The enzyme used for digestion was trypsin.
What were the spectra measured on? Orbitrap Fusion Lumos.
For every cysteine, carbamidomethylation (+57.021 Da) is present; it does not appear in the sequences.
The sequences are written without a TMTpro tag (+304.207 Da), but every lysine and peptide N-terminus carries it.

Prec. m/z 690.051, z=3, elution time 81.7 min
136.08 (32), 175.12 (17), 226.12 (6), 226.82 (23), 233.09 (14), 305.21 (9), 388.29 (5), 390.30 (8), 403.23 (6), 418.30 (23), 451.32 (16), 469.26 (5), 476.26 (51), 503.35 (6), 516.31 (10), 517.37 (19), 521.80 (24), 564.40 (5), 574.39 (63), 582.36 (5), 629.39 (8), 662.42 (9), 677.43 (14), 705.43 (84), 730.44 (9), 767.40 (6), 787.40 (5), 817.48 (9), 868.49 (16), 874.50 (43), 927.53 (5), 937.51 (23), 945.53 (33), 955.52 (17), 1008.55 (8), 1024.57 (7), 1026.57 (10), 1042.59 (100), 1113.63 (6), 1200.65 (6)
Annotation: 175.12 y1 +R | 403.23 y3 +ID | 516.31 y4 +L | 629.39 y5 +I | 730.44 y6 +T | 817.48 y7 +S | 874.50 y8 +G | 945.53 y9 +A | 1042.59 y10 +P | 521.80 y10++ | 1113.63 y11 +A | 1200.65 y12 +S | 418.30 b1 +I | 517.37 b2 +V | 574.39 b3 +G | 705.43 b4 +M | 868.49 b5 +Y | 955.52 b6 +S | 1026.57 b7 +A | 927.53 y9-H2O | 1024.57 y10-H2O | 937.51 b6-H2O | 1008.55 b7-H2O | 390.30 a1 | 677.43 a4 | 226.12 internal PAG | 136.08 Y immonium | 305.21 cleaved tag
Likeliest peptide: IVGMYSAPAGSTILIDR 0.99
Observed mass: 2067.131 Da | Order not shown by the fragments: I15-D16